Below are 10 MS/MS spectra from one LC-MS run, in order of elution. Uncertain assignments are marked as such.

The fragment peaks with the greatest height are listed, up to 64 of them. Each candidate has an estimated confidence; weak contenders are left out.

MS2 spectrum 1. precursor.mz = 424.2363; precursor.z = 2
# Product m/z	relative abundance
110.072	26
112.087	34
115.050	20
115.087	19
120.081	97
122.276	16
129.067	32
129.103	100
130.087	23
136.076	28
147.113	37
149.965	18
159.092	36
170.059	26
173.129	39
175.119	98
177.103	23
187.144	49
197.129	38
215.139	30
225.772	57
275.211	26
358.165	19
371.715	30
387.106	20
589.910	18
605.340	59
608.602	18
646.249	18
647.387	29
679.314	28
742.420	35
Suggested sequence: none found

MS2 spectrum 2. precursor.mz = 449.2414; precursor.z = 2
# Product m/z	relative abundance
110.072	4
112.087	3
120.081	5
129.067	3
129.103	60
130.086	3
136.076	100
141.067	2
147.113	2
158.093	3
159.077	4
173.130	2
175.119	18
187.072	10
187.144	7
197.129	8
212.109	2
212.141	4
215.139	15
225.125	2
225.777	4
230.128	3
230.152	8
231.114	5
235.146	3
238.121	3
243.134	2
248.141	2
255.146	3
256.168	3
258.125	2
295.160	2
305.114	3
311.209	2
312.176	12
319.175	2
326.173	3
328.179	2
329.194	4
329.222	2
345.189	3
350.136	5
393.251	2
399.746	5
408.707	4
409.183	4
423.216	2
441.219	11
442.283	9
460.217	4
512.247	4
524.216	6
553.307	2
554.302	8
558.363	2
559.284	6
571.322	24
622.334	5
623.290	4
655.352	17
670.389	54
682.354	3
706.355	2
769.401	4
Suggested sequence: unidentified

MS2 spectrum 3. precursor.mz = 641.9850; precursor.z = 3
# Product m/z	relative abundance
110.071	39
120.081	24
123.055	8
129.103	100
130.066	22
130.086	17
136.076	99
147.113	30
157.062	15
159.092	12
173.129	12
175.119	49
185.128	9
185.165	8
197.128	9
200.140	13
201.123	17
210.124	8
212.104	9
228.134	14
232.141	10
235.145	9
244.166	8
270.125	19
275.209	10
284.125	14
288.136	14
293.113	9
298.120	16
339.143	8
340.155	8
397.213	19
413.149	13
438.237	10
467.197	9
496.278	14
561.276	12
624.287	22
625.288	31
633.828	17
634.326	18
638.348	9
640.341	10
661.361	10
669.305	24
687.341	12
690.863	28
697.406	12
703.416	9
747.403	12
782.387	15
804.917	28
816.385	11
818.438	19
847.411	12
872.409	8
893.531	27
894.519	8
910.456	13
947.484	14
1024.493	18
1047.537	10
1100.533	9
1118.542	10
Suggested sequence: EWDITGREDAIEYAKK
Probability: 90%
Next best: none in contention
Ion assignments: y1 = 147.11 | y2 = 275.21 | y5 = 638.35 | y11(2+) = 640.34 | y12(2+) = 690.86 | y13(2+) = 747.40 | y14(2+) = 804.92 | y1-H2O = 129.10 | y1-NH3 = 130.09 | b2-H2O = 298.12 | b3-H2O = 413.15 | a2 = 288.14 | Imm-Y = 136.08 | Imm-W = 159.09

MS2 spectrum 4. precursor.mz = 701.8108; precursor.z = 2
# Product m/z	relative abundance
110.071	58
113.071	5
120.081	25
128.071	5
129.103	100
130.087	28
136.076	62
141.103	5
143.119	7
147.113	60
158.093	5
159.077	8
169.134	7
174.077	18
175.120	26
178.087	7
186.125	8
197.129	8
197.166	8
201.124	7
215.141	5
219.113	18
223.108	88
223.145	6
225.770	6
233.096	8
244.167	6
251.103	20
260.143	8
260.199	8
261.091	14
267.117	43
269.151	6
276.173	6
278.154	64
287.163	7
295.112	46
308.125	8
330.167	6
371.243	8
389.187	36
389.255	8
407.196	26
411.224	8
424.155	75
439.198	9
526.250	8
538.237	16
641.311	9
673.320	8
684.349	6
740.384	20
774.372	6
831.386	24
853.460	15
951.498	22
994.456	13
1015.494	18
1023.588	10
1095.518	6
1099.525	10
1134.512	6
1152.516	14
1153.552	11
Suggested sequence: no peptide assigned

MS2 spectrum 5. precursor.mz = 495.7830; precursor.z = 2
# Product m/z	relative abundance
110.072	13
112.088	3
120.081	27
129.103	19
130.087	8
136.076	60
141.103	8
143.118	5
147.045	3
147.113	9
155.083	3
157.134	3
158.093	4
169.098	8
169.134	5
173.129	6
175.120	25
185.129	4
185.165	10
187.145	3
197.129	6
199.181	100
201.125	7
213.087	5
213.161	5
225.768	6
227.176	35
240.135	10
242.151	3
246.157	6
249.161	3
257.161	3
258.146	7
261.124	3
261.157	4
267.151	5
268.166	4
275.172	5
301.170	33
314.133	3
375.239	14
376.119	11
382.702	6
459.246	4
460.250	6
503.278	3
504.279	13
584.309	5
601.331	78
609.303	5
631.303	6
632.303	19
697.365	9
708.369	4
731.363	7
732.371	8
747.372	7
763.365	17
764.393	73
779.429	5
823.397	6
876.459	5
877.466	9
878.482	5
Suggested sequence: LIYPESLR
Probability: 95%
Next best: none in contention
Ion assignments: y1 = 175.12 | y3 = 375.24 | y4 = 504.28 | y5 = 601.33 | y5(2+) = 301.17 | y6 = 764.39 | y6(2+) = 382.70 | b2 = 227.18 | y1-NH3 = 158.09 | y5-NH3 = 584.31 | y6-NH3 = 747.37 | a2 = 199.18 | internal SL-CO = 173.13 | internal SL = 201.13 | internal YP = 261.12 | internal PES = 314.13 | Imm-R-NH3 = 112.09 | Imm-Y = 136.08

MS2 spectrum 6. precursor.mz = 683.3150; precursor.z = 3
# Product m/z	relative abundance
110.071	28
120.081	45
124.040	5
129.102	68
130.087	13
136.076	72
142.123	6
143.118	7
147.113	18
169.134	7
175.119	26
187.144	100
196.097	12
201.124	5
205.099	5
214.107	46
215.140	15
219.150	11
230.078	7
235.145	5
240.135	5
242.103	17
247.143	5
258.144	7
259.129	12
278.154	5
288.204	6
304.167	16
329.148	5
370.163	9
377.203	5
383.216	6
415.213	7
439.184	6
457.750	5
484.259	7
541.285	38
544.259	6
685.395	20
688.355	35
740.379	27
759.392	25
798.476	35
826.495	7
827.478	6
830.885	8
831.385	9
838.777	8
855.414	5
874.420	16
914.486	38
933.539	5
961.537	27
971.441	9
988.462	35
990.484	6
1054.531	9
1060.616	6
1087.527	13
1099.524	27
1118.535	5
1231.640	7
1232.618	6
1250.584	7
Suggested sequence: no peptide assigned
Some peaks fit a peptide that may have been co-isolated: KLASVADLYVNDAFGTAHR [z=3] - y1 = 175.12 | y3 = 383.22 | y4 = 484.26 | y5 = 541.29 | y6 = 688.36 | y7 = 759.39 | b8 = 798.48 | y8 = 874.42 | b9 = 961.54 | y9 = 988.46 | y10 = 1087.53 | y11 = 1250.58

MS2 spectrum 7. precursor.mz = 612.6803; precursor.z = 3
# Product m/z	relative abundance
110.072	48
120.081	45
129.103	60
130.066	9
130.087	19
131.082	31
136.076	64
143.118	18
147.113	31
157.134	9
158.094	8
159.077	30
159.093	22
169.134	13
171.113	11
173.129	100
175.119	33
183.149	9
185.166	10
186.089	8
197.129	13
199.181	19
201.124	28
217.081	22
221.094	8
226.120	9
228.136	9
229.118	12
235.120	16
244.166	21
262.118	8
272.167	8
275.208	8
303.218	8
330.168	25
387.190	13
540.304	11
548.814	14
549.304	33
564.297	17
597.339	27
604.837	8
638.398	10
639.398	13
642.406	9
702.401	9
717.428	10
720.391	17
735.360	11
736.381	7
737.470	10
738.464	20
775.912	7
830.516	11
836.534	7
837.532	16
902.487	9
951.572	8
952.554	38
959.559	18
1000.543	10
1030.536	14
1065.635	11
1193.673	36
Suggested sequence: SISELIPHEIATIEKR
Probability: 95%
Next best: none in contention
Ion assignments: y1 = 175.12 | y2 = 303.22 | y6 = 717.43 | y7 = 830.52 | y8 = 959.56 | y9(2+) = 548.81 | y10 = 1193.67 | y10(2+) = 597.34 | b2 = 201.12 | y1-NH3 = 158.09 | y9-NH3(2+) = 540.30 | a2 = 173.13 | internal ISE = 330.17 | Imm-H = 110.07

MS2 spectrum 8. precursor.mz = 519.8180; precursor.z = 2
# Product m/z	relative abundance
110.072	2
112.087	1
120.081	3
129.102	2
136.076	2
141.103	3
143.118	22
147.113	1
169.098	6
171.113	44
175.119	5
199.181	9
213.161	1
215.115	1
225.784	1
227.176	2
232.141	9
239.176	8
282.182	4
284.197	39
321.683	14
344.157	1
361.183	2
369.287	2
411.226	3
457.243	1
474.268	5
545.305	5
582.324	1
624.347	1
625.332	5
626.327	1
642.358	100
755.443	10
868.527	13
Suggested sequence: AVLIPALEGR
Probability: 99%
Next best: none in contention
Ion assignments: y1 = 175.12 | y2 = 232.14 | y3 = 361.18 | y4 = 474.27 | y5 = 545.31 | y6 = 642.36 | y6(2+) = 321.68 | y7 = 755.44 | y8 = 868.53 | b2 = 171.11 | b3 = 284.20 | y2-NH3 = 215.12 | y3-NH3 = 344.16 | y4-NH3 = 457.24 | y6-H2O = 624.35 | y6-NH3 = 625.33 | a2 = 143.12 | internal PA-CO = 141.10 | internal PA = 169.10 | internal LI-CO = 199.18 | internal VL = 213.16 | internal LI = 227.18 | internal IPA = 282.18 | internal PALE = 411.23 | Imm-R-NH3 = 112.09

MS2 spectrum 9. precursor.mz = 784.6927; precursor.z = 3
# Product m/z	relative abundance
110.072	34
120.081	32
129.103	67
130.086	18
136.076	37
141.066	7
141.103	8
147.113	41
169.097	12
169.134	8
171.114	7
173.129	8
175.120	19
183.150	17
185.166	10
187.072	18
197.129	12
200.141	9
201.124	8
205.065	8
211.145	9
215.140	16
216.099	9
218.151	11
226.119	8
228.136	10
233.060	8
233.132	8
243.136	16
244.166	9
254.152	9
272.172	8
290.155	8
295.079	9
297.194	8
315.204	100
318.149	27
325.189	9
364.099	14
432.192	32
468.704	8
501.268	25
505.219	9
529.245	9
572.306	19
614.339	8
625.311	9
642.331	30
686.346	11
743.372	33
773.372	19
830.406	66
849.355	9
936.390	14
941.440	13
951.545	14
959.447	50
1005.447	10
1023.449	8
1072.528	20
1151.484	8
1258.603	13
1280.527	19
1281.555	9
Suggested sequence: no reliable match

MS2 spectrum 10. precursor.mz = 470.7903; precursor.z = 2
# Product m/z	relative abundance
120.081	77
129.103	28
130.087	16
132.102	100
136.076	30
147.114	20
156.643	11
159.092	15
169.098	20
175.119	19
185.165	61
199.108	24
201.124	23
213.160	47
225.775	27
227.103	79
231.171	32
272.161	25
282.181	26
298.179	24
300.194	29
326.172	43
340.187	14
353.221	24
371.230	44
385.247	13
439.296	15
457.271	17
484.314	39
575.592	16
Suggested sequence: IVSLAPEVL
Probability: 80%
Next best: something unlisted, 20%
Ion assignments: y1 = 132.10 | y2 = 231.17 | y4 = 457.27 | b2 = 213.16 | b3 = 300.19 | b5 = 484.31 | b3-H2O = 282.18 | a2 = 185.17 | internal SLA = 272.16 | internal PEV = 326.17 | internal VSLA = 371.23

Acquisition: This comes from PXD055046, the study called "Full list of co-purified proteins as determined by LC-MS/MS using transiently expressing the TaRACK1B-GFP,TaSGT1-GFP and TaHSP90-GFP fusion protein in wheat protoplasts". The biological source of the sample is Triticum aestivum. Protoplasts harvested 16 h after transfection, lysed, immunoprecipitated on beads, glycine elution; SDS lysis, overnight trypsin digestion, C18 desalting; nanoLC (Easy nLC) Q Exactive LC-MS/MS, data-dependent acquisition. Digestion: trypsin. Fragment ions were generated by HCD.